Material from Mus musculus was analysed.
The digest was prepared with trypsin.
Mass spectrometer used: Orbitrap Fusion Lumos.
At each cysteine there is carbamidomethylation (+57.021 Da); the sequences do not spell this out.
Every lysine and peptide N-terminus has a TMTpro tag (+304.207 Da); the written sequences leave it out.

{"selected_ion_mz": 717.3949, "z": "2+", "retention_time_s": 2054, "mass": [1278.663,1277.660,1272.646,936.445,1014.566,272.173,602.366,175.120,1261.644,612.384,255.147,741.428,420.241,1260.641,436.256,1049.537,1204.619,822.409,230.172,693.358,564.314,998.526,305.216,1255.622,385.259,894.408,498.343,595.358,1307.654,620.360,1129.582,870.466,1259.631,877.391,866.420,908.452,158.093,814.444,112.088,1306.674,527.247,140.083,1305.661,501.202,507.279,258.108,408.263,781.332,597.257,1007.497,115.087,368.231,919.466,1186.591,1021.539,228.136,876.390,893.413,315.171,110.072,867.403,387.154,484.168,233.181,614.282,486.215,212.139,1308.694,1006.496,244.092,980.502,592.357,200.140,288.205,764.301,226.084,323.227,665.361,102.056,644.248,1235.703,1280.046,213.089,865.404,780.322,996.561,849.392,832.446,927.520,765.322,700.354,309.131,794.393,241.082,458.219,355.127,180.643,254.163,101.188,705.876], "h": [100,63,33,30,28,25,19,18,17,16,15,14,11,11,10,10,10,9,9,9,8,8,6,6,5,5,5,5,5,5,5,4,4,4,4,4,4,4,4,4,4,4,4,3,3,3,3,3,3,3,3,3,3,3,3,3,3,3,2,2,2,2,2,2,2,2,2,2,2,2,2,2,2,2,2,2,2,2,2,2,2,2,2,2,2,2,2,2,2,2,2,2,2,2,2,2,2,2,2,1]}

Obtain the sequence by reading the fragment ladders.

The precursor's neutral mass is 1432.775 Da, given m/z 717.3949 and charge 2+.

y ions, from the C-terminus, starting at water plus a proton (19.018):
y1 175.120: +156.102 = R
y2 272.173: +97.053 = P
y3 385.259: +113.086 = L/I
y4 498.343: +113.084 = L/I
y5 612.384: +114.041 = N
y6 741.428: +129.044 = E
y7 870.466: +129.038 = E
y8 998.526: +128.060 = Q
MH+ exceeds the last y ion by 435.26, corresponding to M with the terminal +304.21

From the N-terminus, the b series, with one proton (1.007) as its origin:
b1 436.256: +435.249 = M with the terminal +304.21
b2 564.314: +128.058 = Q
b3 693.358: +129.044 = E
b4 822.409: +129.051 = E
b5 936.445: +114.036 = N
b6 1049.537: +113.092 = L/I
From the last b ion to the whole peptide (MH+ - H2O): 366.23 = unidentified residues

Match: MQEENIIPR, calculated mass 1432.767 Da. Note that the steps do not separate L from I.

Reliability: firm, 99%
Fragment annotation:
ion	m/z
y1	175.120
y2	272.173
y3	385.259
y4	498.343
y5	612.384
y6	741.428
y7	870.466
y8	998.526
b1	436.256
b2	564.314
b3	693.358
b4	822.409
b5	936.445
b6	1049.537
y1-NH3	158.093
y2-H2O	254.163
y2-NH3	255.147
y3-NH3	368.231
y5-NH3	595.358
a1	408.263
a3	665.361
a5	908.452
a6	1021.539
internal QEE	387.154
Imm-E	102.056
Imm-R-NH3	112.088
tag ion	305.216